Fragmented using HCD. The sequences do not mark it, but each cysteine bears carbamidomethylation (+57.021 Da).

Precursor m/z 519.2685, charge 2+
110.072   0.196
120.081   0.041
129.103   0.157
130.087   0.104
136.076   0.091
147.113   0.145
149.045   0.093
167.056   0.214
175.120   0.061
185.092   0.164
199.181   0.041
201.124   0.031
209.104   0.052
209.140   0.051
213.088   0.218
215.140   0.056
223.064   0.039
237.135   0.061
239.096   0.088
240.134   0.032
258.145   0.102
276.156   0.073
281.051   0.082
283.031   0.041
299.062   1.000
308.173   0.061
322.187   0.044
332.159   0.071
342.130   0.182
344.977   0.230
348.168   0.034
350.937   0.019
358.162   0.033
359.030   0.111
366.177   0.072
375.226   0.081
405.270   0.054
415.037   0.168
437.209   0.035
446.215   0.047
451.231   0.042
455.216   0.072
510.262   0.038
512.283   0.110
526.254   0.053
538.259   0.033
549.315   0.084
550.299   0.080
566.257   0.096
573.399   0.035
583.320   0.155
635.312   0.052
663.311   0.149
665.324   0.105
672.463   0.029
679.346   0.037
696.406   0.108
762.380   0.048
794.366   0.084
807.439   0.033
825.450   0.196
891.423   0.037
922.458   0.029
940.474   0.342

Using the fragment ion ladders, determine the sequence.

Given a precursor m/z of 519.2685 and a charge of 2+, the neutral mass equals 1036.522 Da.

With water plus a proton (19.018) as the starting point, the y ladder from the C-terminus reads:
y1 147.113: +128.095 = K
y2 276.156: +129.043 = E
y3 375.226: +99.070 = V
y4 512.283: +137.057 = H
y5 583.320: +71.037 = A
y6 696.406: +113.086 = L/I
y7 825.450: +129.044 = E
y8 940.474: +115.024 = D
From the last y ion to the whole peptide (MH+): 97.06 = P

b series from the N-terminal end, starting value H+ (1.007):
b2 213.088: +212.081 = a gap that fits D + P (order open)
b3 342.130: +129.042 = E
b4 455.216: +113.086 = L/I
b5 526.254: +71.038 = A
b6 663.311: +137.057 = H
b7 762.380: +99.069 = V
b8 891.423: +129.043 = E
End of the b ladder to MH+ - H2O: 128.10 = K

The spectrum is assigned to PDELAHVEK, calculated mass 1036.519 Da. These steps cannot tell L from I.

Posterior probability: 0.99
Fragment ions: 110.072 immonium H | 129.103 y1-18 | 130.087 y1-17 | 147.113 y1 | 185.092 a2 | 209.104 AH internal | 209.140 HV-28 internal | 213.088 b2 | 237.135 HV internal | 258.145 y2-18 | 276.156 y2 | 308.173 AHV internal | 322.187 LAH internal | 332.159 b6^2+ | 342.130 b3 | 348.168 HVE-18 internal | 358.162 DEL internal | 366.177 HVE internal | 375.226 y3 | 446.215 b8^2+ | 451.231 ELAH internal | 455.216 b4 | 510.262 parent-18^2+ | 512.283 y4 | 526.254 b5 | 583.320 y5 | 635.312 a6 | 663.311 b6 | 696.406 y6 | 762.380 b7 | 807.439 y7-18 | 825.450 y7 | 891.423 b8 | 922.458 y8-18 | 940.474 y8